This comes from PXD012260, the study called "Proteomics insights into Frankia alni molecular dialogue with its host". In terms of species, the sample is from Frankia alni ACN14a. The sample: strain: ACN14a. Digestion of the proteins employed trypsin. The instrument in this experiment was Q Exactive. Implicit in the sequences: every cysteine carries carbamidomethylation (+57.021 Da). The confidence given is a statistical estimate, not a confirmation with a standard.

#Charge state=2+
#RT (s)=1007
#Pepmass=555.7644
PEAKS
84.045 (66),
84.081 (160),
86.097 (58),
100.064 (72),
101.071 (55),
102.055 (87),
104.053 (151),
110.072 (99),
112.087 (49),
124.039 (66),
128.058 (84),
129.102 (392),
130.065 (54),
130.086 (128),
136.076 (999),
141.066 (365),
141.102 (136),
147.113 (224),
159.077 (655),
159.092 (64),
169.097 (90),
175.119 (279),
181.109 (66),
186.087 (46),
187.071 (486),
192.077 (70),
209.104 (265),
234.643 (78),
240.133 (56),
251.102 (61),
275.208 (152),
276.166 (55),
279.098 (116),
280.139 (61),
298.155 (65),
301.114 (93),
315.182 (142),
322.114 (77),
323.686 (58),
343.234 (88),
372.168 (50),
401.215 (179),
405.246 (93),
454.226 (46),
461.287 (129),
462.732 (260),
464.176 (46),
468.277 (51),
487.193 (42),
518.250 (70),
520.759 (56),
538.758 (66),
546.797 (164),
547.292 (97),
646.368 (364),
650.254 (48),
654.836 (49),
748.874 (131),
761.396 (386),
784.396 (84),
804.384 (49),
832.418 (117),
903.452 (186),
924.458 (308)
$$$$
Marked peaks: y1 +K = 147.113 | y2 +K = 275.208 | y3 +W = 461.287 | y5 +GQ = 646.368 | y5²⁺ = 323.686 | y6 +D = 761.396 | y7 +Y = 924.458 | y7²⁺ = 462.732 | b2 +GE = 187.071 | y1-H2O = 129.102 | y1-NH3 = 130.086 | y8-H2O²⁺ = 518.250 | a2 = 159.077 | internal GQ = 186.087 | internal YD-CO = 251.102 | internal YD = 279.098 | internal DGQ = 301.114 | internal WK = 315.182 | internal GQW = 372.168 | internal YDGQ = 464.176 | internal DGQW = 487.193 | immonium E-H2O = 84.045 | immonium K-NH3 = 84.081 | immonium Q = 101.071 | immonium E = 102.055 | immonium Y = 136.076 | immonium W = 159.092
Hits:
* GEYDGQWKK: 99%
Modifications: none; Chemical formula: C50H71N13O16; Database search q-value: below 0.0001; Protein match: GH26 domain-containing protein (FRAAL5891, Q0RDF3); Protein's organism: Frankia alni